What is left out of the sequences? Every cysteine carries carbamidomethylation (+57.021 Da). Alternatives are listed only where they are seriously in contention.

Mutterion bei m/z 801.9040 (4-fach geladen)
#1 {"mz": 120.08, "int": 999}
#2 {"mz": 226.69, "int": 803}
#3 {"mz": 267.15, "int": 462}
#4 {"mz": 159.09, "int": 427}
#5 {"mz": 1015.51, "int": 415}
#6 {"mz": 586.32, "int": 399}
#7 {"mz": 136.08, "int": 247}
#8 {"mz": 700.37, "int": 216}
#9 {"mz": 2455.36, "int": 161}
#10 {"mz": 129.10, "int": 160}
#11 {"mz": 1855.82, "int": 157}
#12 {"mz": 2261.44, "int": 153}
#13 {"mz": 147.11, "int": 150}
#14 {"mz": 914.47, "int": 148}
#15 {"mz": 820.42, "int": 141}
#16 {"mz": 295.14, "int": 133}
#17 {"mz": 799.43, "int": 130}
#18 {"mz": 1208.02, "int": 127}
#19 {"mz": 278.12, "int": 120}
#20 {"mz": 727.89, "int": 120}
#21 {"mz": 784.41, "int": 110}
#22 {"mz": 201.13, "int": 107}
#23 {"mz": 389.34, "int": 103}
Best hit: FFTGQLLNHIASLYNWNGITDVNPENVK (90%)
Monoisotopic mass: 3203.6040 Da
Mass error: -5.3 ppm
Cleavages seen: 7 of 27
Source protein: Nucleolar pre-ribosomal-associated protein 1 (URB1, O60287)
Residues: 265-292
Organism: Homo sapiens
Measured neutral mass: 3203.587 Da
Interpreted peaks: 120.08 = F immonium, 267.15 = a2, 159.09 = W immonium, 1015.51 = y9, 586.32 = y5, 136.08 = Y immonium, 700.37 = y6, 129.10 = y1-H2O, 147.11 = y1, 914.47 = y8, 295.14 = b2, 799.43 = y7, 278.12 = internal-YN, 201.13 = internal-SL

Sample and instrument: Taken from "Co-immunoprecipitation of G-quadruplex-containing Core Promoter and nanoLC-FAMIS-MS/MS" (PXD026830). Sample: Homo sapiens. Experimental condition: strain: HEK293T; material: nuclear extract; extract: pull-down with biotinylated G4-containing core promoter DNA; treatment: vehicle (DMSO). Cleavage enzyme: trypsin. Spectra were recorded on Orbitrap Exploris 480 using HCD fragmentation.